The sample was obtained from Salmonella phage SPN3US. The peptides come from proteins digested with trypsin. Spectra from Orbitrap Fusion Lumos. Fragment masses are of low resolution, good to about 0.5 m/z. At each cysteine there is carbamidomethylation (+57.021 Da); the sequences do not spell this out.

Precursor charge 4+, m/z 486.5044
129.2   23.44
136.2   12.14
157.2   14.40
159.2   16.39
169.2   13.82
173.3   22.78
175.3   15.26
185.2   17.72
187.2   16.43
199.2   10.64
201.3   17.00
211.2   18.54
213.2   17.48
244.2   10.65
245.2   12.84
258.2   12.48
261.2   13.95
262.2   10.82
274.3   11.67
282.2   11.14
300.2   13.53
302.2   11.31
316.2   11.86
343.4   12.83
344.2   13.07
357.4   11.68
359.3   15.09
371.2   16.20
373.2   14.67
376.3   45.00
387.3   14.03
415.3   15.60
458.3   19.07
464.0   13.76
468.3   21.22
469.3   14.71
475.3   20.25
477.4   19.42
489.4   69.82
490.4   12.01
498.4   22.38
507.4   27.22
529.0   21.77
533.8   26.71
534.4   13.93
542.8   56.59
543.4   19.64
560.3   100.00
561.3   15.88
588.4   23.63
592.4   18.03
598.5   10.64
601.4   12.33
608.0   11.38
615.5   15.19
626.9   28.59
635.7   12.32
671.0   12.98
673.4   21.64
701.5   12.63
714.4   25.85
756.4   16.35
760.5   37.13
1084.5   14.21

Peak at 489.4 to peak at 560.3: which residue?
Taking the difference yields 70.9, in agreement with alanine (A), residue mass 71.0.

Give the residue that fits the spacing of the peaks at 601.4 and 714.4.
Peak-to-peak difference 113.0; matches leucine or isoleucine (L/I), residue mass 113.1.

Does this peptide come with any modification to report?
Nope.

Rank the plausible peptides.
#1 KYGHDIPDSAVSLAINSR 99%

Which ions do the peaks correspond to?
- 136.2: immonium Y
- 157.2: y1-18
- 175.3: y1 or b3^2
- 245.2: y4^2 or y2-17
- 262.2: y2
- 376.3: y3
- 458.3: a4
- 464.0: b8^2
- 468.3: b4-18
- 489.4: y4
- 490.4: y4 isotope
- 498.4: b9-18^2
- 507.4: b9^2
- 542.8: b10^2
- 560.3: y5
- 561.3: y5 isotope
- 592.4: b11^2
- 601.4: b5
- 615.5: y12^2
- 673.4: y6
- 714.4: b6
- 760.5: y7
- 1084.5: b10

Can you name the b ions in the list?
b5, b6, b8, b9, b10 and b11.

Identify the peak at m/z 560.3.
m/z 560.3 is labelled y5, which refers to the last 5 residues (AINSR), charge 1+.

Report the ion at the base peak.
The ion y5 gives the peak at m/z 560.3; it corresponds to the last 5 residues (AINSR), charge 1+.

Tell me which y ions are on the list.
y2, y3, y4, y5, y6, y7 and y12.